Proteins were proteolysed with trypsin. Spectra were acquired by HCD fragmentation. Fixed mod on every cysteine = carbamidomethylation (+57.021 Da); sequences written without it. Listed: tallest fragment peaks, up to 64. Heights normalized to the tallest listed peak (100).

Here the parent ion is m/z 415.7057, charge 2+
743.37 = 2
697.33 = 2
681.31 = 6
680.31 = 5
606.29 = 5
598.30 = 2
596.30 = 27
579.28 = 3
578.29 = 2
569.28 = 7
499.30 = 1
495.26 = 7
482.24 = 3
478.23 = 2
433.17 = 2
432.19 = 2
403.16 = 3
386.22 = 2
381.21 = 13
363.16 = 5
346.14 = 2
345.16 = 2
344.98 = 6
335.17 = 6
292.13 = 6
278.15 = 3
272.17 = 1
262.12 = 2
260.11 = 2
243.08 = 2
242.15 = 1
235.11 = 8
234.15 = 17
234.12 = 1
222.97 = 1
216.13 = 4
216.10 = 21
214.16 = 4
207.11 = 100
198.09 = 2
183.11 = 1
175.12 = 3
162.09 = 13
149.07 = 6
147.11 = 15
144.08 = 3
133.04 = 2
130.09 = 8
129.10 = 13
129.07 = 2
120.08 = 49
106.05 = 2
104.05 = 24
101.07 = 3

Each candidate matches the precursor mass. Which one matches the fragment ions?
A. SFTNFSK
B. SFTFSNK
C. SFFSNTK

Choice A (SFTNFSK). Matching the b and y ions to the spectrum gives 7 for A, 5 for B and 4 for C.

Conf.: 99%
Marked peaks: 120.08 = F immonium; 129.10 = y1-H2O; 130.09 = y1-NH3; 147.11 = y1; 198.09 = internal-TN-H2O; 207.11 = a2; 216.10 = internal-TN; 216.13 = y2-H2O; 234.12 = internal-NF-CO; 234.15 = y2; 235.11 = b2; 262.12 = internal-NF; 381.21 = y3; 432.19 = b4-H2O; 433.17 = b4-NH3; 478.23 = y4-NH3; 495.26 = y4; 578.29 = y5-H2O; 579.28 = y5-NH3; 596.30 = y5; 743.37 = y6